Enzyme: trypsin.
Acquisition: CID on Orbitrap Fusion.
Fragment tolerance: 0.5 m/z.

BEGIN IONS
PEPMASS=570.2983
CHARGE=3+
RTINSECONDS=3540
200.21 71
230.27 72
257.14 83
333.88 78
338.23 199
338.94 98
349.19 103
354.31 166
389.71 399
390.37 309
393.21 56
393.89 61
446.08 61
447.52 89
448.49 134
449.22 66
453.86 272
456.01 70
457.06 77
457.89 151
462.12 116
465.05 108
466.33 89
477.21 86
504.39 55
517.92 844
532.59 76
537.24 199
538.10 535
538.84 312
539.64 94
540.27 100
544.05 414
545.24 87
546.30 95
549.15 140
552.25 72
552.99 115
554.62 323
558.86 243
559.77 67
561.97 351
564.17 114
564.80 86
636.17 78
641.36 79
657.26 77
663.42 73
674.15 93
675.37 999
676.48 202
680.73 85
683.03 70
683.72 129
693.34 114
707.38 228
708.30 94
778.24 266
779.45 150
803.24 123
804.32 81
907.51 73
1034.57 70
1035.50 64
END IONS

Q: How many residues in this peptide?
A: A total of 15 residues.

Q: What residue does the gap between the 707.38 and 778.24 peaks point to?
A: Observed difference: 70.86. Matching residue: alanine (A). Residue mass: 71.04.

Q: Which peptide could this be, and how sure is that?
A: [TMT6plex]-TSAFAAQQPTGASSR
Est. probability: 99%

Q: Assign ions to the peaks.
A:
| m/z | ion |
|---|---|
| 338.23 | y7 2+ |
| 349.19 | y3 |
| 389.71 | b6 2+ |
| 390.37 | a2 |
| 393.21 | y8-H2O 2+ |
| 453.86 | b7 2+ |
| 466.33 | y9 2+ |
| 477.21 | y5 |
| 517.92 | b8 2+ |
| 537.24 | y11 2+ |
| 657.26 | y7-H2O |
| 675.37 | y7 |
| 676.48 | y7 13C |
| 680.73 | b12 2+ or y14-H2O 2+ |
| 707.38 | b5 |
| 708.30 | b5 13C |
| 778.24 | b6 |
| 803.24 | y8 |
| 804.32 | y8 13C |
| 1034.57 | b8 |

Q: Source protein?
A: Sec1-like protein (PAPYR_4710, A0ABQ8UJK4), residues 1072 to 1086.

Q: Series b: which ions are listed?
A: b5, b6, b7 and b8.

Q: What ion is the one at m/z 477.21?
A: The ion observed at m/z 477.21 is y5. It represents the last 5 residues (GASSR), charge 1+.